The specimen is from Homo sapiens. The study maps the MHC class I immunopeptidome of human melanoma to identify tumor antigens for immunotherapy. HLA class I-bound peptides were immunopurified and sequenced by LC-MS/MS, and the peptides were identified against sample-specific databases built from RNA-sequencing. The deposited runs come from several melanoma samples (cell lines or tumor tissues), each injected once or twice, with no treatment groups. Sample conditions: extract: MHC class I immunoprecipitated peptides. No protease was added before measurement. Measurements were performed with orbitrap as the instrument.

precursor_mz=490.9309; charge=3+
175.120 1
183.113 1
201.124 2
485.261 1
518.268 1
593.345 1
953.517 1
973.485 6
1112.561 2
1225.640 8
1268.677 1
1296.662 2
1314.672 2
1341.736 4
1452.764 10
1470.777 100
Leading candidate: EVLRPSRDSQQR (90%)
Theoretical neutral mass: 1469.7699 Da | Bonds covered: 4 of 11 | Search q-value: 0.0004 | Species: Homo sapiens | Residues the ladder does not order: V2-R4, P5-D8, S9-Q11
Peak identities: 1470.777 -> precursor, 1225.640 -> y10-NH3, 973.485 -> y8, 1341.736 -> y11, 1112.561 -> y9-NH3, 201.124 -> a2, 1296.662 -> b11, 485.261 -> precursor-NH3³⁺, 175.120 -> y1, 953.517 -> b8, 518.268 -> y4, 1268.677 -> a11